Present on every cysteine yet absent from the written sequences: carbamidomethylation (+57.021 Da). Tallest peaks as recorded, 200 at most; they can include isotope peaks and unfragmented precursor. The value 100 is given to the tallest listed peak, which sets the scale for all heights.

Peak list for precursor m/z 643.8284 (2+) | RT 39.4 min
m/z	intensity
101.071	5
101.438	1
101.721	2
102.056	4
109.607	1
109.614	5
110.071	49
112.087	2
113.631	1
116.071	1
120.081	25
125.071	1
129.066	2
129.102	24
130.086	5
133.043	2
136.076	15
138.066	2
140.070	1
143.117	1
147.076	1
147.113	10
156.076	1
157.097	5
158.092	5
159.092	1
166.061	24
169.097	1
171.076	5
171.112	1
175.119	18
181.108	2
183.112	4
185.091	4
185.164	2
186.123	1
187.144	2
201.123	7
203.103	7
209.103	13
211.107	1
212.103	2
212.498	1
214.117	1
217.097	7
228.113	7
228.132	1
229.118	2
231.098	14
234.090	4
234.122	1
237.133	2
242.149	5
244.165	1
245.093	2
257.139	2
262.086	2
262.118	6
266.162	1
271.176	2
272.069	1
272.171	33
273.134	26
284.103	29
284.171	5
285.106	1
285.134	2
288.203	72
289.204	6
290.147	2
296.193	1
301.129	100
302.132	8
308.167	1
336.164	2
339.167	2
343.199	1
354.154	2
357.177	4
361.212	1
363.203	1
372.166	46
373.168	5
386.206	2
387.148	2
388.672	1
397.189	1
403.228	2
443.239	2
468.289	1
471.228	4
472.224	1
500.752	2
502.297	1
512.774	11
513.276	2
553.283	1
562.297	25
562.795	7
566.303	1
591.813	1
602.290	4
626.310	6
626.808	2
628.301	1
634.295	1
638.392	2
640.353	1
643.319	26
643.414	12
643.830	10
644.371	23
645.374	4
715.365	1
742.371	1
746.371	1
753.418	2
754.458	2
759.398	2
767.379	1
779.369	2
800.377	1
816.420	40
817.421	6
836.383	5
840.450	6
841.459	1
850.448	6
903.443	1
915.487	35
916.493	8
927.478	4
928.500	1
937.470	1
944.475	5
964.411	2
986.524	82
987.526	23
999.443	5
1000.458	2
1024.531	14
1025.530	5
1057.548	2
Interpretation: YHAVGDQLDLR (almost certain)
PTMs: none; Elemental formula: C56H87N17O18; Calculated mass: 1285.6415 Da; Bond coverage: 8 of 10; Measured neutral mass: 1285.642 Da; Residues whose order the peaks leave open: D6-L8
Marked peaks:
b2 301.129
y9 986.524
y2 288.203
imm. H 110.071
b3 372.166
y7 816.420
y8 915.487
a2 273.134
y10++ 562.297
int(VG-CO) 129.102
y9 iso1 987.526
y1 175.119
imm. Y 136.076
int(HA) 209.103
p++ 643.830
y8 iso1 916.493
b2 iso1 302.132
y10++ iso1 562.795
int(LD-CO) 201.123
y7 iso1 817.421
y2 iso1 289.204
imm. Q 101.071
int(VG) 157.097
b9 999.443
int(QL) 242.149
b3 iso1 373.168
y1-NH3 158.092
int(DQL) 357.177
y2-NH3 271.176
int(LD) 229.118
y6 759.398
int(HA-CO) 181.108
y3-NH3 386.206
y3 403.228
b3-H2O 354.154
imm. R-NH3 112.087
int(AVG) 228.132
y6-NH3 742.371
int(AV) 171.112
int(AV-CO) 143.117

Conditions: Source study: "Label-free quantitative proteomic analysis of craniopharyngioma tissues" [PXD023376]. The sample was obtained from Homo sapiens. Experimental condition: material: tumor tissue; clinical group: papillary craniopharyngioma. Protease for the digest: trypsin. Fragmentation was carried out by HCD, with Q Exactive Plus as the instrument.